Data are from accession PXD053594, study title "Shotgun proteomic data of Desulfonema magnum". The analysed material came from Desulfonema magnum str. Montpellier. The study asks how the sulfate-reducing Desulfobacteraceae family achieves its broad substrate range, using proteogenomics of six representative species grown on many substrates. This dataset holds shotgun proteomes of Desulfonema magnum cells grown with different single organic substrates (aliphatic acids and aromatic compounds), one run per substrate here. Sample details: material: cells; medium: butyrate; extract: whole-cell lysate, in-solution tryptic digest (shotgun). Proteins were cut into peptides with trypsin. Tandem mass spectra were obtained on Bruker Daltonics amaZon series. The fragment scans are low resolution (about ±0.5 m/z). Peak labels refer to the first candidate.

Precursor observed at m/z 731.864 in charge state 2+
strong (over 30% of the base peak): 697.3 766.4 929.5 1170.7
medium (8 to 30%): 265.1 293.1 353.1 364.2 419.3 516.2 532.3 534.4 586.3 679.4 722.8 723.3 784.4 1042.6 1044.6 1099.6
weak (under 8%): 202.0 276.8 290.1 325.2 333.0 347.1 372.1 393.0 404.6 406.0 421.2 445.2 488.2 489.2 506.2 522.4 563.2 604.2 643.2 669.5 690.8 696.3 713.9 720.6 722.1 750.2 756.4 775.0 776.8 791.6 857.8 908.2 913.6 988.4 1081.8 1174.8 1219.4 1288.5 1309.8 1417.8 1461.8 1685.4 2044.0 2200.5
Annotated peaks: a2 (265.1), y2 (290.1), b2 (293.1), b3 (364.2), y3 (419.3), b4 (421.2), a5 (506.2), b5-H2O (516.2), y4 (532.3), b5 (534.4), a6 (669.5), y5 (679.4), b6 (697.3), p-H2O++ (722.8), a7 (756.4), y6 (766.4), b7 (784.4), b8-H2O (913.6), y7 (929.5), y8 (1042.6), b9 (1044.6), y9 (1099.6), y10 (1170.7), b11 (1288.5)
Proposed sequence: YEAGLYSFIEDR
Chance of being right: 99%
Modified residues: none
Molecular formula: C67H95N15O22
Calculated monoisotopic mass: 1461.6776 Da
Explained intensity: 75%
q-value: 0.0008
Source protein: ATP synthase subunit alpha (atpA, A0A975BXY0)
Position in protein: 465-476
Neutral mass: 1461.713 Da